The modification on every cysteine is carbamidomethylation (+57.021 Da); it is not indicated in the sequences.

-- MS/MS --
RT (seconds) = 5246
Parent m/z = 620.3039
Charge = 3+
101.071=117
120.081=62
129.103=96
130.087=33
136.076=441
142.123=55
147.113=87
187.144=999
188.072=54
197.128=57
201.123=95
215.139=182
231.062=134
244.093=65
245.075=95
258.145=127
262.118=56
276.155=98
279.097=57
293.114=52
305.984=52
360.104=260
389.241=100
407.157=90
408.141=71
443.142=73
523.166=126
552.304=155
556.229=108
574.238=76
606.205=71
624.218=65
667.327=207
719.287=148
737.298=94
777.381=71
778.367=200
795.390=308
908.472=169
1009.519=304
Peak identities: y1 (147.113), y2 (276.155), y3 (389.241), y4 (552.304), y5 (667.327), y6 (795.390), y7 (908.472), y8 (1009.519), b2 (215.139), b5 (574.238), b6 (737.298), y1-H2O (129.103), y1-NH3 (130.087), y2-H2O (258.145), y6-H2O (777.381), y6-NH3 (778.367), b2-H2O (197.128), b5-H2O (556.229), b6-H2O (719.287), a2 (187.144), internal DD (231.062), internal QD (244.093), internal DE (245.075), internal DY (279.097), internal EY (293.114), internal DDE (360.104), internal QDY (407.157), internal DEY (408.141), internal DDEY (523.166), Q immonium (101.071), Y immonium (136.076)
Candidate peptides:
* TIDDEYITLQDYLEK (prob. 0.50)
* TIDDEYITIQDYLEK (prob. 0.50)
Observed mass: 1857.890 Da

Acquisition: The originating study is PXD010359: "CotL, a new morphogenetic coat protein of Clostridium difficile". The biological material was derived from Clostridioides difficile 630. Sample conditions: strain: 630; material: spores; extract: total spore proteins, urea 8 M. The protein sample was treated with trypsin for digestion. Instrument: Q Exactive HF, HCD.